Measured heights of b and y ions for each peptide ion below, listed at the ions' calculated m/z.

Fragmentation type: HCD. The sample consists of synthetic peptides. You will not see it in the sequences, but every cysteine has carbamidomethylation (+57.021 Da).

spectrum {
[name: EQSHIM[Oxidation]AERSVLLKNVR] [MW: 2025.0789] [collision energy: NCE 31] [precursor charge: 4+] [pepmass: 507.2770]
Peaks
(175.119,18) [y1] (258.108,5) [b2] (258.666,13) [y4(2+)] (274.187,12) [y2] (315.208,10) [y5(2+)] (362.237,3) [y9(3+)] (371.750,3) [y6(2+)] (388.230,100) [y3]
(405.251,6) [y10(3+)] (428.930,4) [y11(3+)] (477.942,12) [y12(3+)] (482.199,1) [b4] (515.636,22) [y13(3+)] (516.325,82) [y4] (542.851,4) [y9(2+)] (561.323,36) [y14(3+)]
(590.333,78) [y15(3+)] (593.269,6) [b10(2+)] (595.283,3) [b5] (629.409,24) [y5] (642.804,6) [b11(2+)] (699.346,12) [b12(2+)] (716.409,21) [y12(2+)] (742.493,6) [y6]
(755.888,4) [b13(2+)] (772.951,22) [y13(2+)]
}

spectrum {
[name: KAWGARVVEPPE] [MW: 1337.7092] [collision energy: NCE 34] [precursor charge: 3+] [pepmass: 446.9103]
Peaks
(148.060,49) [y1] (200.139,8) [b2] (245.113,52) [y2] (335.693,8) [b6(2+)] (342.166,18) [y3] (385.227,12) [b7(2+)] (386.219,3) [b3] (434.761,37) [b8(2+)]
(443.240,1) [b4] (499.283,100) [b9(2+)] (547.809,36) [b10(2+)] (596.335,6) [b11(2+)] (670.378,3) [b6] (769.447,1) [b7] (868.515,2) [b8] (896.484,5) [y8]
(997.558,3) [b9]
}

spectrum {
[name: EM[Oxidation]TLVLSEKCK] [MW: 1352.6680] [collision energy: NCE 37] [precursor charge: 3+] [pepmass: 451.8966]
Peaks
(147.113,30) [y1] (277.085,10) [b2] (307.143,76) [y2] (326.160,10) [y5(2+)] (378.133,9) [b3] (382.702,22) [y6(2+)] (432.236,17) [y7(2+)] (435.238,34) [y3]
(488.778,6) [y8(2+)] (491.217,7) [b4] (564.281,19) [y4] (651.313,100) [y5] (764.397,62) [y6] (863.466,28) [y7] (976.550,2) [y8]
}

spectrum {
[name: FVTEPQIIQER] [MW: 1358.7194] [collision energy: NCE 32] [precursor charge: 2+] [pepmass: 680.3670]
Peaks
(175.119,5) [y1] (247.144,25) [b2] (304.162,4) [y2] (348.192,10) [b3] (432.220,8) [y3] (442.253,33) [y7(2+)] (477.234,2) [b4] (545.304,13) [y4]
(658.388,13) [y5] (786.447,7) [y6] (883.500,100) [y7] (1012.542,10) [y8] (1113.590,40) [y9] (1212.658,1) [y10]
}

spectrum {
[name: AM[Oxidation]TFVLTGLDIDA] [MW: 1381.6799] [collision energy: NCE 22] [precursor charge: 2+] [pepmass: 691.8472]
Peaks
(205.082,91) [y2] (318.166,13) [y3] (320.127,10) [b3] (433.193,22) [y4] (467.196,15) [b4] (566.264,57) [b5] (603.298,42) [y6] (679.348,54) [b6]
(704.346,59) [y7] (780.396,38) [b7] (817.430,63) [y8] (837.417,13) [b8] (916.499,15) [y9] (950.502,34) [b9] (1065.529,100) [b10] (1178.613,27) [b11]
}

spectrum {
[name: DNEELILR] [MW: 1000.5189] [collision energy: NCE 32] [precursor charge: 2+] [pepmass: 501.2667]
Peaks
(175.119,32) [y1] (230.077,45) [b2] (257.689,1) [y4(2+)] (288.203,49) [y2] (359.120,12) [b3] (401.287,68) [y3] (488.162,5) [b4] (514.371,100) [y4]
(601.246,2) [b5] (643.414,62) [y5] (772.456,52) [y6]
}

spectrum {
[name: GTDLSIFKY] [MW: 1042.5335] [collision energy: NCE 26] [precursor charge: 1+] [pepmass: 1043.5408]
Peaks
(274.103,11) [b3] (310.176,42) [y2] (387.187,24) [b4] (457.245,100) [y3] (474.219,45) [b5] (570.329,29) [y4] (587.304,55) [b6] (657.361,35) [y5]
(734.372,46) [b7] (770.445,42) [y6] (862.467,24) [b8] (885.472,8) [y7] (986.519,1) [y8]
}

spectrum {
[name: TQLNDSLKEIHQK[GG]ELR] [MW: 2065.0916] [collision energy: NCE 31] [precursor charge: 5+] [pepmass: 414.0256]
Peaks
(175.119,50) [y1] (230.114,89) [b2] (288.203,100) [y2] (343.198,6) [b3] (394.225,8) [y5(2+)] (417.246,35) [y3] (432.246,8) [y9(3+)] (457.241,5) [b4]
(462.754,36) [y6(2+)] (498.951,26) [y11(3+)] (519.296,27) [y7(2+)] (537.293,45) [y12(3+)] (550.625,42) [b13(3+)] (575.308,58) [y13(3+)] (583.817,37) [y8(2+)] (613.002,8) [y14(3+)]
(631.334,38) [b15(3+)] (647.865,59) [y9(2+)] (659.383,23) [y4] (704.407,22) [y10(2+)] (747.923,33) [y11(2+)] (787.442,36) [y5] (805.436,24) [y12(2+)] (825.434,8) [b13(2+)]
(924.501,17) [y6] (1037.585,6) [y7] (1166.628,6) [y8]
}

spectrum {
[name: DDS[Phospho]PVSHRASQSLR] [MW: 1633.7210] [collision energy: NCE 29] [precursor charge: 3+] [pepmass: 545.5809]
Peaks
(175.119,8) [y1] (231.061,9) [b2] (375.235,2) [y3] (398.060,11) [b3] (409.236,8) [y7(2+)] (477.765,14) [y8(2+)] (521.281,85) [y9(2+)] (570.815,30) [y10(2+)]
(619.342,100) [y11(2+)] (661.363,5) [y6] (702.841,6) [y12(2+)]
}

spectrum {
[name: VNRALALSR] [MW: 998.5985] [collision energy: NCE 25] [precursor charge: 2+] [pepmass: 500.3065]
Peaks
(175.119,98) [y1] (214.119,13) [b2] (262.151,21) [y2] (370.220,56) [b3] (375.235,12) [y3] (393.751,29) [y7(2+)] (441.257,9) [b4] (446.272,33) [y4]
(450.772,16) [y8(2+)] (554.341,27) [b5] (559.356,32) [y5] (625.378,41) [b6] (630.393,93) [y6] (738.462,67) [b7] (825.494,100) [b8]
}

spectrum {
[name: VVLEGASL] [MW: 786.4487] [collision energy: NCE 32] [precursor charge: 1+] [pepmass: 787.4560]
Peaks
(132.102,1) [y1] (199.144,100) [b2] (219.134,34) [y2] (290.171,5) [y3] (312.228,49) [b3] (347.193,5) [y4] (441.271,19) [b4] (476.235,18) [y5]
(498.292,13) [b5] (569.329,19) [b6] (589.319,18) [y6] (656.361,7) [b7]
}

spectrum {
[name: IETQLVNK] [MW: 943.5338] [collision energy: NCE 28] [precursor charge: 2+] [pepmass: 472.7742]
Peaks
(147.113,86) [y1] (243.134,58) [b2] (261.156,27) [y2] (344.182,3) [b3] (351.711,4) [y6(2+)] (360.224,19) [y3] (473.308,40) [y4] (601.367,11) [y5]
(702.414,100) [y6] (831.457,42) [y7]
}